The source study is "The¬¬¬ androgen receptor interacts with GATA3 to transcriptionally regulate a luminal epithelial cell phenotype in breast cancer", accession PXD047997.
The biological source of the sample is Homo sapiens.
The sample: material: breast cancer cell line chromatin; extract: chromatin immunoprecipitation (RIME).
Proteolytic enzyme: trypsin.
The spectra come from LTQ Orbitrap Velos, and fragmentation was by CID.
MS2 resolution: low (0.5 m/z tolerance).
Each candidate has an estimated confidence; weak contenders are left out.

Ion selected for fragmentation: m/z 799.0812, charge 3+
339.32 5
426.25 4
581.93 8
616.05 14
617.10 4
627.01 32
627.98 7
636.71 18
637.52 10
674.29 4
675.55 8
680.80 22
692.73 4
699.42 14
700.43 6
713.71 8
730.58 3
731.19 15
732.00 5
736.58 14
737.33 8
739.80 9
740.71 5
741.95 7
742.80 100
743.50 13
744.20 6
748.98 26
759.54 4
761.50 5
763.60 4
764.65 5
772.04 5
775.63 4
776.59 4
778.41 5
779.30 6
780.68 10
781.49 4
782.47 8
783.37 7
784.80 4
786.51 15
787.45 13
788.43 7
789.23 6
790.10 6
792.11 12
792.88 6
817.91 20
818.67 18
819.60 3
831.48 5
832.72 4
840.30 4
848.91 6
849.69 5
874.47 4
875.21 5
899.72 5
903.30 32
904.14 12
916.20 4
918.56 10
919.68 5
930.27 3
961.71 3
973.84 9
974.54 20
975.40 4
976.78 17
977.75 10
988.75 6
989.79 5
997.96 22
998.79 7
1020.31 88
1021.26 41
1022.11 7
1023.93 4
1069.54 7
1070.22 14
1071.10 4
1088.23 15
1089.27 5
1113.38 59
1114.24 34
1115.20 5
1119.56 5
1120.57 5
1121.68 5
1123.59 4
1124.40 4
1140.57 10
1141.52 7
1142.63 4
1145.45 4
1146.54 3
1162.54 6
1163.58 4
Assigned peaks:
- 699.42: y6
- 786.51: y7 +S
- 675.55: y12^2+
- 817.91: y15^2+ +GVE
- 903.30: y17^2+ +GL
- 976.78: y18^2+ +M[Oxidation]
- 1020.31: y19^2+ +S
- 713.71: y20^3+ +V
- 1113.38: y21^2+ +S
- 742.80: y21^3+
- 761.50: b8
- 616.05: b13^2+
- 748.98: b15^2+ +EH
- 780.68: y14-H2O^2+
- 743.50: b8-H2O
- 680.80: b14^2+ or y19^3+
- 739.80: y13^2+ or b15-H2O^2+
- 700.43: y6 isotope
Peptide candidates:
  AVSVSM[Oxidation]GLGVEALEHLSPGEQLR, very high, 99%
Mods: oxidation on M6
Matched intensity: 42%
Protein match: Androgen receptor (AR, P10275)
Location: 242-264
Protein's organism: Homo sapiens
Neutral mass: 2394.222 Da